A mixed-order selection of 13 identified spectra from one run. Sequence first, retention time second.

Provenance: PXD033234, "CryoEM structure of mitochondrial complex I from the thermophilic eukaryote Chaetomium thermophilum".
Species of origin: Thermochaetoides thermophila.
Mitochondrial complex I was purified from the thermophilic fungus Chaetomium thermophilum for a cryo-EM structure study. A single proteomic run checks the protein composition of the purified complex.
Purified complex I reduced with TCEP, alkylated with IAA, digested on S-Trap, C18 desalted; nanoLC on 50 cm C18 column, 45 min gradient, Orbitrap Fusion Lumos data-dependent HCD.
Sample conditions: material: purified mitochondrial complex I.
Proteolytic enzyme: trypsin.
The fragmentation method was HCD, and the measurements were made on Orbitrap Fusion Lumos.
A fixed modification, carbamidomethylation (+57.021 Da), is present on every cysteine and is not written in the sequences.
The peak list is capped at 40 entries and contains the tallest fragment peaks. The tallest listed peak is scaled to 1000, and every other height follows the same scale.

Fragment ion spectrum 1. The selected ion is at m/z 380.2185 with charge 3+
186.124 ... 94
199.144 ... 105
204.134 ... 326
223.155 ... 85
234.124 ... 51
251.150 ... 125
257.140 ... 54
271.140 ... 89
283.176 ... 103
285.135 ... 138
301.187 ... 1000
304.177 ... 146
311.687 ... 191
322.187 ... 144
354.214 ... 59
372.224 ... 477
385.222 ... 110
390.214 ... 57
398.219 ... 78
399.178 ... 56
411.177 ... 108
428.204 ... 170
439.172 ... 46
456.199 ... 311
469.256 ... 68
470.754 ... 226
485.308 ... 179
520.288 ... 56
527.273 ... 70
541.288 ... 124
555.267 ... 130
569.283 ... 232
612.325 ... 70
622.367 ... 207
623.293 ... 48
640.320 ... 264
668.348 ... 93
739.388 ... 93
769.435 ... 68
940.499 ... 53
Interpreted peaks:
301.187: y3
372.224: y4
204.134: y2
456.199: internal GNFH
470.754: y9^2
622.367: y6
311.687: y6^2
485.308: y5
322.187: internal HIA
285.135: internal FH
251.150: internal HI
385.222: y7^2
199.144: b2
283.176: y3-H2O
186.124: y2-H2O
271.140: internal VGN
223.155: internal HI-CO
398.219: internal FHI
469.256: internal FHIA
769.435: y7
354.214: y4-H2O
399.178: internal NFH
520.288: y10^2
257.140: internal FH-CO
940.499: y9
ID: VVGNFHIAPGK
Match confidence: 99%
Also possible: none found
Elution time: 29.7 minutes

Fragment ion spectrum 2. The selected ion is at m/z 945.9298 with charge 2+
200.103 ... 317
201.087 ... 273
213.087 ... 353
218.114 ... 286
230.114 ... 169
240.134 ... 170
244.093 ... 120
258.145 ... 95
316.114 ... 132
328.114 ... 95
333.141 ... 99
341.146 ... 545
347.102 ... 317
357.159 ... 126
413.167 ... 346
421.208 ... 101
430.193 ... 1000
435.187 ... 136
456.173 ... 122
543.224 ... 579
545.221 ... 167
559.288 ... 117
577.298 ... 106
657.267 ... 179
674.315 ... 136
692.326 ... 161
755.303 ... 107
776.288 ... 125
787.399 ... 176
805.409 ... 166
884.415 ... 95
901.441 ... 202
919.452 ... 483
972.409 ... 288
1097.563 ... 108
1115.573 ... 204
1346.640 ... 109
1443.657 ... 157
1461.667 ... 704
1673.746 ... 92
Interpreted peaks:
430.193: y4
1461.667: b13
543.224: internal PVCAD
341.146: internal PDQ
919.452: b8
213.087: internal DP
413.167: y4-NH3
347.102: internal CAD
200.103: y2-H2O
972.409: y9
218.114: y2
201.087: y2-NH3
1115.573: b10
901.441: b8-H2O
787.399: b7-H2O
240.134: b2-H2O
545.221: y5
805.409: b7
692.326: b6
1443.657: b13-H2O
674.315: b6-H2O
435.187: internal YGVD
316.114: y3-NH3
357.159: internal PVC
776.288: y7
456.173: internal DPDQ
244.093: internal DQ
559.288: b5-H2O
1346.640: b12
1097.563: b10-H2O
577.298: b5
421.208: b3
333.141: y3
258.145: b2
328.114: internal DPD
1673.746: b15
ID: EKYGVDINPVCADPDQA
Match confidence: 99%
Also possible: none found
Elution time: 36.8 minutes

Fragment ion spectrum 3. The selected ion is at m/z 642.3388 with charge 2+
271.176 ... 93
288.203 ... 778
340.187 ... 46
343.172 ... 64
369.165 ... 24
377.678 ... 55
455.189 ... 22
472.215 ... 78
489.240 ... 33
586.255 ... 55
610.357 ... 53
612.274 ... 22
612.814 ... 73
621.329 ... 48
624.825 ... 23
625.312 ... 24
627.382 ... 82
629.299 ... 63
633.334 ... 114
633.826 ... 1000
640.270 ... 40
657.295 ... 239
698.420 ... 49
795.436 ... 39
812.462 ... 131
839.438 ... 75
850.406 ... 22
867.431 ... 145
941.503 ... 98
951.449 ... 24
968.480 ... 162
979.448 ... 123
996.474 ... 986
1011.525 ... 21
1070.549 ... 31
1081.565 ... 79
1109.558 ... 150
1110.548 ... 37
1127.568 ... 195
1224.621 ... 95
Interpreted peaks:
633.826: precursor-NH3^2
996.474: b9
288.203: y2
657.295: b6
1127.568: y10
968.480: a9
1109.558: b10
867.431: b8
812.462: y7
979.448: b9-NH3
633.334: precursor-H2O^2
941.503: y8
271.176: y2-NH3
627.382: y5
1081.565: a10
472.215: b4
839.438: a8
343.172: b3
629.299: a6
377.678: b7^2
586.255: b5
610.357: y5-NH3
698.420: y6
340.187: internal PLE
640.270: b6-NH3
795.436: y7-NH3
1110.548: y10-NH3
1070.549: y9
369.165: b7-NH3^2
850.406: b8-NH3
455.189: b4-NH3
ID: RGEENAPLELR
Match confidence: 99%
Also possible: none found
Elution time: 28.1 minutes

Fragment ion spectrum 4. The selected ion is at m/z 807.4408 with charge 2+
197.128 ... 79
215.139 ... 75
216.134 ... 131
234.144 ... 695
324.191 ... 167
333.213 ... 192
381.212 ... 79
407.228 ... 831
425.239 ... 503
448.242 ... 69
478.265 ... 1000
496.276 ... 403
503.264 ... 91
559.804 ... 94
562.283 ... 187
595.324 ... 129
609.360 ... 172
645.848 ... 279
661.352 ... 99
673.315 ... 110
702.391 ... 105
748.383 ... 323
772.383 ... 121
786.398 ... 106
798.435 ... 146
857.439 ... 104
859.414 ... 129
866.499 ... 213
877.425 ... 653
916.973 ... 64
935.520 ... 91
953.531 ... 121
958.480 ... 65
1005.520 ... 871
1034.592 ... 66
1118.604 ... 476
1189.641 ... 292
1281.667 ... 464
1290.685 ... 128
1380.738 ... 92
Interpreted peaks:
478.265: b5-H2O
1005.520: y9
407.228: b4-H2O
234.144: y2
877.425: y8
425.239: b4
1118.604: y10
1281.667: b12
496.276: b5
748.383: y7
1189.641: y11
645.848: y12^2
866.499: b8
333.213: y3
562.283: y5
609.360: b6
324.191: b3
798.435: precursor-H2O^2
216.134: y2-H2O
859.414: y8-H2O
595.324: y11^2
1290.685: y12
953.531: b9
702.391: y13^2
661.352: y6
559.804: y10^2
1380.738: b13
503.264: y9^2
935.520: b9-H2O
197.128: internal LT-H2O
215.139: internal LT
448.242: y4
1034.592: b10-H2O
ID: [-17.0265]-QVLTALKESVNDVSK
Match confidence: 99%
Also possible: none found
Elution time: 43.5 minutes

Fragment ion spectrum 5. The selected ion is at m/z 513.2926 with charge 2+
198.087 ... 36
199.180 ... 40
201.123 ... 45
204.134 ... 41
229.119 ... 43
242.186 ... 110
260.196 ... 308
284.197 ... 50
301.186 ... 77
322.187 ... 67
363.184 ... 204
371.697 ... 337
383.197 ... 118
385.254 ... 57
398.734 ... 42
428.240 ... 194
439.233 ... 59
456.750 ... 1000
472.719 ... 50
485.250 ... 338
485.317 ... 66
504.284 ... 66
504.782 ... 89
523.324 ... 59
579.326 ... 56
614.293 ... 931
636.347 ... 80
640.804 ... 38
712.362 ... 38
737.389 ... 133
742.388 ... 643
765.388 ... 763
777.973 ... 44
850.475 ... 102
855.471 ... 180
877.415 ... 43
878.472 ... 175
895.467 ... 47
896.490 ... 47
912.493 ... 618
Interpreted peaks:
456.750: y7^2
614.293: y4
742.388: y5
912.493: y7
485.250: y3
371.697: y5^2
363.184: y5-NH3^2
428.240: y6^2
855.471: y6
242.186: internal LK
504.782: precursor-NH3^2
322.187: y2
504.284: precursor-H2O^2
523.324: b5-H2O
284.197: b3
895.467: y7-NH3
ID: IGLKEYFR
Match confidence: 99%
Also possible: none found
Elution time: 29.0 minutes

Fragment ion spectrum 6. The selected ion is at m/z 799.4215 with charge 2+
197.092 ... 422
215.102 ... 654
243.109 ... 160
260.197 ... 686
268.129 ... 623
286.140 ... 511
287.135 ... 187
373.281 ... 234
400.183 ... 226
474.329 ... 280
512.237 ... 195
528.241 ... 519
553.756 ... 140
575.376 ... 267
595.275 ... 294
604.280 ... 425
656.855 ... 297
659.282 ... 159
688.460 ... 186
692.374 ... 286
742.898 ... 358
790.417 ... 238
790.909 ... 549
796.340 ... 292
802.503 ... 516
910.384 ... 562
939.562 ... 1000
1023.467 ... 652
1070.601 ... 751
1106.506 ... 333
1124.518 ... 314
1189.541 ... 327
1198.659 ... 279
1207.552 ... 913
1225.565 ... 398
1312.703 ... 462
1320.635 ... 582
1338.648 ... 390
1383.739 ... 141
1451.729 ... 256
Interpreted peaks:
939.562: y8
1207.552: b11-H2O
1070.601: y9
260.197: y2
215.102: b2
1023.467: b9
268.129: b3-H2O
1320.635: b12-H2O
910.384: b8
790.909: precursor-NH3^2
528.241: b5
802.503: y7
286.140: b3
1312.703: y11
604.280: b11-H2O^2
197.092: b2-H2O
1225.565: b11
1338.648: b12
742.898: y13^2
1106.506: b10-H2O
1124.518: b10
656.855: y11^2
796.340: b7
692.374: y12^2
474.329: y4
1198.659: y10
575.376: y5
1451.729: b13
790.417: precursor-H2O^2
373.281: y3
400.183: b4
512.237: b9^2
287.135: internal TAN
688.460: y6
243.109: internal NQ
659.282: b6
1383.739: y12
553.756: b10-H2O^2
ID: [+42.0106]-ATANQMHNLTTLIK
Match confidence: 99%
Also possible: none found
Elution time: 41.7 minutes

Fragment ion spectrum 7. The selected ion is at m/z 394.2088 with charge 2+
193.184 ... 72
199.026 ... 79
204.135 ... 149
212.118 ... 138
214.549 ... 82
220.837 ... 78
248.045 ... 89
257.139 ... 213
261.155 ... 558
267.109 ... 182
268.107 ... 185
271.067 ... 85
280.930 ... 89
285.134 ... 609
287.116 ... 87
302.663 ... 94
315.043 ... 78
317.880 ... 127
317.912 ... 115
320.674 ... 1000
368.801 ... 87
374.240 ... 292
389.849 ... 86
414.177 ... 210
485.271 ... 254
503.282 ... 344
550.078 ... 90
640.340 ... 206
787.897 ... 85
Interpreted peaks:
320.674: y6^2
285.134: b2
261.155: y3
503.282: y5
374.240: y4
485.271: y5-H2O
257.139: a2
414.177: b3
640.340: y6
267.109: internal HE
204.135: y2
ID: FHEIGGK
Match confidence: 99%
Also possible: none found
Elution time: 21.8 minutes

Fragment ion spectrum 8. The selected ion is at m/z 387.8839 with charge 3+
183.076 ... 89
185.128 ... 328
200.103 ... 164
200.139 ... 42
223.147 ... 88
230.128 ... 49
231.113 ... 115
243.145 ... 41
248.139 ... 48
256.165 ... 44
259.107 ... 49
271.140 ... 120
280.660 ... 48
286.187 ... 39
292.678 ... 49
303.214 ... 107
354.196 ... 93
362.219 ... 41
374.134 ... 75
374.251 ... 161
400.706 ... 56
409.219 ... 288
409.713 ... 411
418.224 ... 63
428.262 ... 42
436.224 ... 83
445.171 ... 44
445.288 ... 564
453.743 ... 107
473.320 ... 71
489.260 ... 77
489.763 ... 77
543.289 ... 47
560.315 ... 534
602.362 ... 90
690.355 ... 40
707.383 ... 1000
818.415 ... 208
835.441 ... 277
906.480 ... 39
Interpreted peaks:
707.383: y6
445.288: y4
560.315: y5
409.713: y7-NH3^2
185.128: b2
409.219: y7-H2O^2
835.441: y7
818.415: y7-NH3
200.103: internal AQ
374.251: y3
271.140: internal AAQ
453.743: y8^2
303.214: y2
354.196: y6^2
223.147: y4^2
489.763: y9^2 iso1
489.260: y9^2
418.224: y7^2
280.660: y5^2
543.289: y5-NH3
256.165: b3
200.139: internal AK
428.262: y4-NH3
690.355: y6-NH3
906.480: y8
286.187: y2-NH3
ID: AIAAQFDAAKR
Match confidence: 99%
Also possible: none found
Elution time: 26.6 minutes

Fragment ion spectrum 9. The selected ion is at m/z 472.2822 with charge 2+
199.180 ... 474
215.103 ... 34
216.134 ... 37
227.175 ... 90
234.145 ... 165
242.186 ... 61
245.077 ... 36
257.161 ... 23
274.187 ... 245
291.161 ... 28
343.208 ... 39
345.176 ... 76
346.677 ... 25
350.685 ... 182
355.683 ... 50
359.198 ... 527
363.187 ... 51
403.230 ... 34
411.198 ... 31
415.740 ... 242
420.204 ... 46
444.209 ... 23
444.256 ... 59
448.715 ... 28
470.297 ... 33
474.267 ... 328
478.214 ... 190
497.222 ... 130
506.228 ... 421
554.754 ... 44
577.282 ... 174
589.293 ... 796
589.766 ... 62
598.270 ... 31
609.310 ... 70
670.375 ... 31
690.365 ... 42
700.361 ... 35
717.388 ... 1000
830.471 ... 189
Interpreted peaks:
717.388: y6
589.293: y5
359.198: y6^2
199.180: a2
474.267: y4
274.187: y2
415.740: y7^2
830.471: y7
350.685: y6-NH3^2
227.175: b2
242.186: internal LK
700.361: y6-NH3
403.230: y3
470.297: b4
670.375: b6
444.209: internal KDAE
257.161: y2-NH3
ID: LLKDAEVR
Match confidence: 99%
Also possible: none found
Elution time: 23.7 minutes

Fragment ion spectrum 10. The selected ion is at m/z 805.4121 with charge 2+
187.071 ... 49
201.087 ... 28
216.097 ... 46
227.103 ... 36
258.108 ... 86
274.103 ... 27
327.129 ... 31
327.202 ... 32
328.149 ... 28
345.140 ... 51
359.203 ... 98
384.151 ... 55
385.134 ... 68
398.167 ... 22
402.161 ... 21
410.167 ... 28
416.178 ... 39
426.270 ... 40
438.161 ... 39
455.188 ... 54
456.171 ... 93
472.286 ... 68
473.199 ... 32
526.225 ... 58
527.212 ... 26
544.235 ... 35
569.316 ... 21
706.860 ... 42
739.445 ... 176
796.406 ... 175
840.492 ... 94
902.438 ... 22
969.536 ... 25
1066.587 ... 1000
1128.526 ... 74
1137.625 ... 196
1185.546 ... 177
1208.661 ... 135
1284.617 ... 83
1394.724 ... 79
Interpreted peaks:
1066.587: y10
1137.625: y11
739.445: y7
796.406: precursor-H2O^2
1208.661: y12
359.203: y3
840.492: y8
456.171: b5-NH3
258.108: internal GEA
1394.724: y14
472.286: y4
385.134: b4-NH3
526.225: b6-H2O
384.151: b4-H2O
455.188: b5-H2O
345.140: internal SGEA
187.071: internal GE
216.097: b2
227.103: internal PE
544.235: b6
473.199: b5
328.149: internal PET
201.087: internal EA
274.103: internal SGE
527.212: b6-NH3
969.536: y9
402.161: b4
569.316: y11^2
ID: QSGEAAPETPGILPSR
Match confidence: 99%
Also possible: none found
Elution time: 33.9 minutes

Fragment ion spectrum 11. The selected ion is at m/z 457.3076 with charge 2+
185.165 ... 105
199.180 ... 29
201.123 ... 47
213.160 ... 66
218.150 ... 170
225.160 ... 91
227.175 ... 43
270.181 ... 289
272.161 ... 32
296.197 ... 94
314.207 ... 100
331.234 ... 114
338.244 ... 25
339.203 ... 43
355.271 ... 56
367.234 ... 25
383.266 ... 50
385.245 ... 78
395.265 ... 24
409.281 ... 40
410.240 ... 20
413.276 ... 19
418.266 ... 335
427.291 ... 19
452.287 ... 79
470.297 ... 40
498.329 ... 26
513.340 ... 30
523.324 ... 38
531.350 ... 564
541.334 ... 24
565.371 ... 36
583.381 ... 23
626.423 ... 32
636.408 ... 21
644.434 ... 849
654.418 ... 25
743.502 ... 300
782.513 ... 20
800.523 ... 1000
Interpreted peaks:
800.523: y8
644.434: y6
531.350: y5
418.266: y4
743.502: y7
270.181: b3
218.150: y2
331.234: y3
185.165: internal VL-CO
314.207: y3-NH3
385.245: internal LSLA
213.160: internal VL
355.271: a4
383.266: b4
201.123: y2-NH3
227.175: internal LL
565.371: b6-H2O
626.423: y6-H2O
272.161: internal SLA
513.340: y5-H2O
199.180: internal LL-CO
583.381: b6
782.513: y8-H2O
427.291: internal LLSL
413.276: internal VLLS
ID: LGVLLSLAK
Match confidence: 99%
Also possible: none found
Elution time: 42.9 minutes

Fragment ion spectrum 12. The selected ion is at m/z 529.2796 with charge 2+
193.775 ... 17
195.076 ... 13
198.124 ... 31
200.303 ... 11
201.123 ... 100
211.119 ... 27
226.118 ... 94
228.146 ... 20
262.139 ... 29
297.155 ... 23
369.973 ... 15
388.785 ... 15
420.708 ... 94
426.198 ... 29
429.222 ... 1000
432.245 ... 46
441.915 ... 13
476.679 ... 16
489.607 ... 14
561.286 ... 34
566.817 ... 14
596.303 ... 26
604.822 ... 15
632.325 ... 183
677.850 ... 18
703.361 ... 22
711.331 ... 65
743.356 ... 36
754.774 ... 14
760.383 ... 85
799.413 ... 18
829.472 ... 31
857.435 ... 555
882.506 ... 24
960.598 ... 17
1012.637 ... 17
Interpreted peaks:
429.222: y8^2
857.435: y8
632.325: y6
201.123: b2
420.708: y8-NH3^2
226.118: internal PQ
760.383: y7
432.245: y4
743.356: y7-NH3
561.286: y5
198.124: internal PQ-CO
426.198: internal PQAE
262.139: y2
596.303: internal PQAEGL
297.155: internal PQA
ID: TVPQAEGLDK
Match confidence: 99%
Also possible: none found
Elution time: 25.9 minutes

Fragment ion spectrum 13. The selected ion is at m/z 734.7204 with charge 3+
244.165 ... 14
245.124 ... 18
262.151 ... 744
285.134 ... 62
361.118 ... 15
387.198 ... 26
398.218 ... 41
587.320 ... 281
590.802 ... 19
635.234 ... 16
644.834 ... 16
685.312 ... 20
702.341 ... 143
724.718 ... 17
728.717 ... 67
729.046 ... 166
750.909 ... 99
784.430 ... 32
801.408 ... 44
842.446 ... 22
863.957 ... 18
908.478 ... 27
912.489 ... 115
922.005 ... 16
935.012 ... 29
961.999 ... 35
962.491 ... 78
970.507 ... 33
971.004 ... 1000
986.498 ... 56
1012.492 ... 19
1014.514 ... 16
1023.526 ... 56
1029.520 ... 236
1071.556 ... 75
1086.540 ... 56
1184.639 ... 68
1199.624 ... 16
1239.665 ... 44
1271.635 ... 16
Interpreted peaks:
971.004: b18^2
262.151: y2
587.320: b5
1029.520: b9
729.046: precursor-NH3^3
702.341: b6
750.909: y14^2
962.491: b18-NH3^2
728.717: precursor-H2O^3
986.498: y9-NH3
1086.540: b10
1023.526: y19^2
801.408: b7
961.999: b18-H2O^2
908.478: y17^2
387.198: b3
842.446: y7-NH3
685.312: b6-NH3
1012.492: b9-NH3
245.124: y2-NH3
863.957: b16^2
644.834: y12^2
1199.624: b11
1271.635: y12-NH3
1014.514: b19^2
ID: RTESIDVLDGLGSNIRVDSR
Match confidence: 99%
Also possible: none found
Elution time: 39.5 minutes